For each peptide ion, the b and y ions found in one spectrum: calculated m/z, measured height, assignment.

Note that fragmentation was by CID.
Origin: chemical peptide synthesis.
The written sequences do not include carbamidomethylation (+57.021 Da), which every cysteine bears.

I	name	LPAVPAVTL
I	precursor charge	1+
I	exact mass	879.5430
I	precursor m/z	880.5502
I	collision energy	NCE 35
Ion m/z|INTENSITY|Ion
282.181|20|b3+
332.218|20|y3+
381.250|200|b4+
478.302|20|b5+
500.308|1000|y5+
549.340|190|b6+
599.376|100|y6+
648.408|650|b7+
670.413|10|y7+
749.456|200|b8+
767.466|50|y8+
END

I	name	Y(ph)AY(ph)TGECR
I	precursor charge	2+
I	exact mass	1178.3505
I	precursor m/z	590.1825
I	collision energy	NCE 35
Ion m/z|INTENSITY|Ion
175.119|60|y1+
311.634|10|y5++
315.074|40|b2+
335.150|70|y2+
464.192|60|y3+
468.668|30|y7++
521.214|250|y4+
558.104|1000|b3+
622.261|380|y5+
659.151|90|b4+
716.173|40|b5+
845.215|70|b6+
865.291|220|y6+
936.328|20|y7+
1005.246|310|b7+
END

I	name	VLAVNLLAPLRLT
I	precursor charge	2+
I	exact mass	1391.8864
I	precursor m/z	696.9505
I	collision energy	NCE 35
Ion m/z|INTENSITY|Ion
213.160|20|b2+
233.150|10|y2+
284.197|50|b3+
383.265|30|b4+
389.251|60|y3+
497.308|40|b5+
502.335|10|y4+
555.356|20|y10++
580.879|350|b11++
590.874|20|y11++
599.388|1000|y5+
610.392|200|b6+
637.421|160|b12++
647.416|30|y12++
670.425|590|y6+
723.476|190|b7+
783.509|290|y7+
794.513|370|b8+
891.566|20|b9+
896.593|80|y8+
1004.650|50|b10+
1010.636|160|y9+
1109.704|30|y10+
1160.751|60|b11+
1180.741|40|y11+
END

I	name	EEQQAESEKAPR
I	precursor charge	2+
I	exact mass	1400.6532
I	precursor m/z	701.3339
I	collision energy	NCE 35
Ion m/z|INTENSITY|Ion
259.092|47|b2+
272.172|494|y2+
343.209|588|y3+
344.193|71|y6++
387.151|35|b3+
444.233|47|y8++
471.304|729|y4+
508.262|153|y9++
515.210|24|b4+
572.291|565|y10++
586.247|141|b5+
600.346|235|y5+
636.813|435|y11++
687.378|859|y6+
715.289|82|b6+
802.321|35|b7+
816.421|1000|y7+
887.458|941|y8+
931.364|177|b8+
1015.517|518|y9+
1059.459|118|b9+
1130.496|306|b10+
1143.575|94|y10+
1227.549|24|b11+
END

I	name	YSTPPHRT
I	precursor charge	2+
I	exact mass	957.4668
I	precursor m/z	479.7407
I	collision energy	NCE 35
Ion m/z|INTENSITY|Ion
251.103|65|b2+
255.643|78|y4++
276.167|78|y2+
304.169|974|y5++
352.150|26|b3+
354.693|597|y6++
398.209|65|y7++
413.226|78|y3+
420.212|169|b7++
449.203|26|b4+
510.278|221|y4+
607.331|1000|y5+
683.315|52|b6+
708.379|169|y6+
795.411|39|y7+
END

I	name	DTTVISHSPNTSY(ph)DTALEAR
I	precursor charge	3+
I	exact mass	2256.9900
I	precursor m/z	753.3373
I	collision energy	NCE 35
Ion m/z|INTENSITY|Ion
246.156|90|y2+
318.130|20|b3+
375.199|130|y3+
388.201|20|y7++
417.198|100|b4+
469.733|10|b9++
488.283|340|y4+
509.716|30|y8++
526.754|20|b10++
530.282|90|b5+
553.232|170|y9++
559.320|250|y5+
577.278|150|b11++
603.756|250|y10++
617.314|40|b6+
620.794|120|b12++
660.367|180|y6+
709.303|170|y12++
775.394|290|y7+
799.822|130|b14++
821.349|140|y14++
841.405|210|b8+
850.346|230|b15++
864.865|210|y15++
885.865|110|b16++
921.407|1000|y16++
938.458|40|b9+
942.407|150|b17++
970.941|290|y17++
1006.928|220|b18++
1018.424|250|y8+
1021.465|310|y18++
1042.446|60|b19++
1052.501|130|b10+
1105.456|120|y9+
1153.548|70|b11+
1206.504|20|y10+
1240.580|20|b12+
1417.599|10|y12+
1483.610|20|b13+
END

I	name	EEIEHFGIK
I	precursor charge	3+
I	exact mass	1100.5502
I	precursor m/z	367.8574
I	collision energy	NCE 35
Ion m/z|INTENSITY|Ion
130.602|50|y2++
147.113|80|y1+
159.113|10|y3++
232.647|10|y4++
259.092|20|b2+
260.197|20|y2+
301.176|70|y5++
317.218|90|y3+
319.643|60|b5++
393.177|10|b6++
421.688|910|b7++
422.240|560|y7++
464.287|210|y4+
478.230|40|b8++
486.761|1000|y8++
501.219|80|b4+
601.346|40|y5+
638.278|30|b5+
730.388|30|y6+
842.368|40|b7+
843.472|20|y7+
END